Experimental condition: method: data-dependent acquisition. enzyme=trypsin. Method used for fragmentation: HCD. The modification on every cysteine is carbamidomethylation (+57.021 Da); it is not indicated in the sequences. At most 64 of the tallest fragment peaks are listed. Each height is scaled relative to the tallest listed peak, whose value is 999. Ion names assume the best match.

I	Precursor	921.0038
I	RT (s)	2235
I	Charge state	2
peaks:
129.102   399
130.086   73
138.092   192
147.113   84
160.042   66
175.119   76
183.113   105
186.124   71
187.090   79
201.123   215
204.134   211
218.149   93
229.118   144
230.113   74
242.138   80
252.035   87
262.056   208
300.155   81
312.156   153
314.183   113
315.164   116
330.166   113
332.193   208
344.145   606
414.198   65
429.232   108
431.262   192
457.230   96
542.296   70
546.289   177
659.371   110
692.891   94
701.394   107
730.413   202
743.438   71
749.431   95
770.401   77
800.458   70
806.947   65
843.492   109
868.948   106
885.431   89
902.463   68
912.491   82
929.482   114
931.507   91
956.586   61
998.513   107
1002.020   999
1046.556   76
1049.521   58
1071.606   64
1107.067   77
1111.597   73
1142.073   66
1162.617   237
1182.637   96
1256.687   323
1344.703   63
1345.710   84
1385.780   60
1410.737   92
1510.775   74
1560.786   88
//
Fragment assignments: b3 = 344.145 | y1-18 = 129.102 | y12 = 1256.687 | a2 = 201.123 | y2 = 204.134 | y3 = 332.193 | y7 = 730.413 | y4 = 431.262 | y5 = 546.289 | b2 = 229.118 | y3-17 = 315.164 | y3-18 = 314.183 | y6 = 659.371 | y8 = 843.492 | a4 = 429.232 | b9 = 998.513 | b4 = 457.230 | b11 = 1182.637 | y14(2+) = 749.431 | y13(2+) = 692.891 | b13 = 1410.737 | b8 = 885.431 | y1 = 147.113 | precursor-17(2+) = 912.491 | internal ALD = 300.155 | b7 = 770.401 | b10 = 1111.597 | y1-17 = 130.086 | y2-18 = 186.124 | internal GQDI = 414.198 | y15(2+) = 806.947 | y10 = 1071.606 | y9 = 956.586
Best hit: IDDLKGQDIIALDVQGK (confidence 99%)
Theoretical neutral mass: 1839.9942 Da
Error: -0.6 ppm
Share of listed intensity explained: 55%
Backbone bonds with an ion: 14 of 16
Neutral mass: 1839.993 Da